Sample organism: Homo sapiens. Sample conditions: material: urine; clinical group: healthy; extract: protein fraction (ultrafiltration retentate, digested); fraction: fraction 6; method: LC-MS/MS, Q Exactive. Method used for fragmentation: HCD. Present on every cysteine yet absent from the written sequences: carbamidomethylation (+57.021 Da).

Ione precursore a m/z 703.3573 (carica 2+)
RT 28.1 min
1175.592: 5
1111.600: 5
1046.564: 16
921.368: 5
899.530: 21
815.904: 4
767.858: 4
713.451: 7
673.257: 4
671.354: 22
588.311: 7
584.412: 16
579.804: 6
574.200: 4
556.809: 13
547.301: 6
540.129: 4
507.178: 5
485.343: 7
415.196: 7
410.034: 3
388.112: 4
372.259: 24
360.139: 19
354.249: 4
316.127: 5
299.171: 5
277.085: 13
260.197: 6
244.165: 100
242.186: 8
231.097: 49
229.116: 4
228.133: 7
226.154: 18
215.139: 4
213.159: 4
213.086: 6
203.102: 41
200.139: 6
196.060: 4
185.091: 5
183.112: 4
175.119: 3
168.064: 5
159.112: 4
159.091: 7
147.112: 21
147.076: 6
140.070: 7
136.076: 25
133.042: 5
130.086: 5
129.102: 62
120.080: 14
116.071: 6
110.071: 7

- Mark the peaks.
  129.102 y1-H2O; 130.086 y1-NH3; 147.112 y1; 159.091 W immonium; 203.102 a2; 213.086 b2-H2O; 213.159 int VL; 226.154 y2-H2O; 229.116 int EV; 231.097 b2; 242.186 int LK; 244.165 y2; 277.085 int EM(ox); 316.127 int WE; 354.249 y3-H2O; 360.139 b3; 372.259 y3; 415.196 int WEV; 485.343 y4; 507.178 b4; 584.412 y5; 588.311 y9++; 671.354 precursor-CH4SO++; 713.451 y6; 899.530 y7; 921.368 b7; 1046.564 y8

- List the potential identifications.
    TEEM(ox)WEVLKPK [firm, 99%]